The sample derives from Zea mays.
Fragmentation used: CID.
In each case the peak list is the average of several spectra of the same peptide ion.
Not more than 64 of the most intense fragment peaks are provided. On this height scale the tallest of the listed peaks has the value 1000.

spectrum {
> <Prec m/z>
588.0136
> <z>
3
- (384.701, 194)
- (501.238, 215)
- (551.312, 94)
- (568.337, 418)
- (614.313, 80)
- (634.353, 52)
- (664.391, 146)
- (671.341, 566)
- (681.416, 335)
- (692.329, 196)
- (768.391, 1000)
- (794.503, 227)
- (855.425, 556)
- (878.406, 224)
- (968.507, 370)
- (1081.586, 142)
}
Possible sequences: {"IVINQILLSPGIYYR": "99%"}
Modifications: none
Elemental formula: C84H136N20O21
Matched intensity: 90%
Backbone bonds with an ion: 8 of 14
Organism: Zea mays
Order not fixed by the main ion series: I1-Q5, Y13-R15
Fragment ions:
ion	m/z
y6^2	384.701
y3	501.238
b5-NH3	551.312
b5	568.337
y4	614.313
b6-NH3	664.391
y5	671.341
b6	681.416
y6	768.391
b7	794.503
y7	855.425
y8	968.507
y9	1081.586